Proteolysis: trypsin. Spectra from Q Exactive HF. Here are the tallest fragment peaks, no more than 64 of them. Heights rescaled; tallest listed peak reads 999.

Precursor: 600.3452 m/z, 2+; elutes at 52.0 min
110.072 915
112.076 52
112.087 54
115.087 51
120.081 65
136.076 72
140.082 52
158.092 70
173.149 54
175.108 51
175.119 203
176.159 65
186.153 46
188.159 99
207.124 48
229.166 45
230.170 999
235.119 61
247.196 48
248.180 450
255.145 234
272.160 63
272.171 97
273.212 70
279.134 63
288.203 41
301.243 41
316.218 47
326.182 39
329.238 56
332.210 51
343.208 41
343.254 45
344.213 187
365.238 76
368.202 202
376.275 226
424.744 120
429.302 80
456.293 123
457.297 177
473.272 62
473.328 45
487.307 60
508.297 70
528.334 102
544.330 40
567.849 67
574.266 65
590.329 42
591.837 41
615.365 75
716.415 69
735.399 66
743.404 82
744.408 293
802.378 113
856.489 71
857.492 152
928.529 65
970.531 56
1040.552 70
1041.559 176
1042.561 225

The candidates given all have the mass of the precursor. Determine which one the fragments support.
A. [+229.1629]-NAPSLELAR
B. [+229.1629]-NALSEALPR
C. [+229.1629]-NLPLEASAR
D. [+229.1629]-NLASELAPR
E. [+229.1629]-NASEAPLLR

Answer: D

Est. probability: 99%
Explained peaks:
- 175.119: y1
- 272.171: y2
- 343.208: y3
- 456.293: y4
- 743.404: y7
- 856.489: y8
- 344.213: b1
- 457.297: b2
- 528.334: b3
- 615.365: b4
- 744.408: b5
- 857.492: b6
- 928.529: b7
- 158.092: y1-17
- 255.145: y2-17
- 326.182: y3-17
- 316.218: a1
- 429.302: a2
- 716.415: a5
- 591.837: p-17^2+
- 272.160: internal LAS
- 112.087: R-17 immonium
- 230.170: cleaved tag